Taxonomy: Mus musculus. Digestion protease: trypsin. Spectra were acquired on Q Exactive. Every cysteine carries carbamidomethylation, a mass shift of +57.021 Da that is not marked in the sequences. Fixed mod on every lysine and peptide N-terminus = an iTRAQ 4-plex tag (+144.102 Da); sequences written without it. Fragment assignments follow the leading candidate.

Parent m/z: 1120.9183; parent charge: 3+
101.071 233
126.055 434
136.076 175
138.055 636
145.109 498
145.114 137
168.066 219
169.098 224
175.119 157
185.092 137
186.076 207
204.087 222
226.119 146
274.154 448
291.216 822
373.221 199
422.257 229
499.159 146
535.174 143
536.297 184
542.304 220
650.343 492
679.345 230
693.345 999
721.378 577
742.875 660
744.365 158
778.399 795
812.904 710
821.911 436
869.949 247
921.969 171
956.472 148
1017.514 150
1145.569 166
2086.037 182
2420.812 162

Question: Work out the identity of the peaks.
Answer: imm. Q (101.071), intact tag (145.109), b1 (274.154), y1 (291.216), b2 (373.221), y2 (422.257), y3 (536.297), y4 (650.343), b10^2 (693.345), y5 (721.378), b11^2 (742.875), b5 (744.365), b12^2 (778.399), b13-18^2 (812.904), b13^2 (821.911), b14-17^2 (869.949), b15^2 (921.969), b16-18^2 (956.472), y8-17 (1017.514), y9-17 (1145.569), b18 (2086.037)

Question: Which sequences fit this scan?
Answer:
#1 EVEQNLERDQVASLSSGVIQEALANNMK 99%